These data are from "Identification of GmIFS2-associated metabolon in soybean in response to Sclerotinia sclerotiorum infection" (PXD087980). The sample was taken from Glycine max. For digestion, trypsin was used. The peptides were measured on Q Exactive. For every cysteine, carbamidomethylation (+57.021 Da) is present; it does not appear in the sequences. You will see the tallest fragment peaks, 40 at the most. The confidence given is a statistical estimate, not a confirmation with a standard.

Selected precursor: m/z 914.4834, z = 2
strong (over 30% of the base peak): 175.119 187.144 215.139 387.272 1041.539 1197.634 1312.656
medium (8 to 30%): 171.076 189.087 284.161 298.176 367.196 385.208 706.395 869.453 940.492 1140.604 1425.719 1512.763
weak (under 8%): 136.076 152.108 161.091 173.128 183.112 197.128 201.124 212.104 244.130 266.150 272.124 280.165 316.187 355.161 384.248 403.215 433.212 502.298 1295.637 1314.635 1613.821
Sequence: TLTSLN(deam)GVTAYGFDLVR
Estimated probability: 99%
Calculated mass: 1826.9414 Da; Mass error: +5.9 ppm; Explained intensity: 89%; Bonds covered: 13 of 16; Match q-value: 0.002; Order taken from the database: T1-L2, G12-F13, L15-V16
Peak labels: 136.076 [imm Y] | 161.091 [internal TS-CO] | 171.076 [internal TS-H2O] | 173.128 [internal SL-CO] | 175.119 [y1] | 183.112 [internal SL-H2O] | 187.144 [a2] | 189.087 [internal TS] | 197.128 [b2-H2O] | 201.124 [internal SL] | 215.139 [b2] | 272.124 [internal N(deam)GV] | 298.176 [b3-H2O] | 316.187 [b3] | 385.208 [b4-H2O] | 387.272 [y3] | 403.215 [b4] | 433.212 [internal GFDL] | 502.298 [y4] | 706.395 [y6] | 869.453 [y7] | 940.492 [y8] | 1041.539 [y9] | 1140.604 [y10] | 1197.634 [y11] | 1295.637 [y12-NH3] | 1312.656 [y12] | 1512.763 [y14] | 1613.821 [y15]